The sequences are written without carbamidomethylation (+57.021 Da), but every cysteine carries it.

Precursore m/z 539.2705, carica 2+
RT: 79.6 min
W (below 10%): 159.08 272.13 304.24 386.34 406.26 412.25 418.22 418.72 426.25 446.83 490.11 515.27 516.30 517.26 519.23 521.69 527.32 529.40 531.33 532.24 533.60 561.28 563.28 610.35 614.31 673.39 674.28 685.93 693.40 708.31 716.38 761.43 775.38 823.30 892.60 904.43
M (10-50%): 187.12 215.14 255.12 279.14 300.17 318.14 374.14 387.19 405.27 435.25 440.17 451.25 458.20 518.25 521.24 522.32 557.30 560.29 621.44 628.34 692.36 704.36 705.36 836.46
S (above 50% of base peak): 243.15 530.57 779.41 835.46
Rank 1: LEMWLSGGGK
Est. probability: 0.99
Elemental formula: C48H76N12O14S
Calculated mass: 1076.5325 Da
Precursor mass error: -5.6 ppm
Matched intensity: 54%
Protein: glucan endo-1,3-beta-D-glucosidase (AB1Y20_000769, A0AB34K8Y8)
Organism: Prymnesium parvum
Ion assignments:
y8	835.46
p-18^2	530.57
b2	243.15
y8 iso1	836.46
y6	518.25
y7	704.36
a2	215.14
y5	405.27
y5-18	387.19
y4-18	300.17
b3	374.14
y4	318.14
y7 iso1	705.36
y2-17	187.12
b4	560.29
b5	673.39
y8^2	418.22
a4	532.24
y6 iso1	519.23
y5 iso1	406.26
b5 iso1	674.28
imm. W	159.08
b4 iso1	561.28

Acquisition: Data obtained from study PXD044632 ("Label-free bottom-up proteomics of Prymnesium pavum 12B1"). Origin (species): Prymnesium parvum. Experimental condition: strain: 12B1; material: lyophilized cell pellet; extract: tryptic peptides (urea/SDS lysate). The protease here was trypsin. The spectra come from Orbitrap Fusion, and fragmentation was by CID. Fragment masses are of low resolution, good to about 0.5 m/z.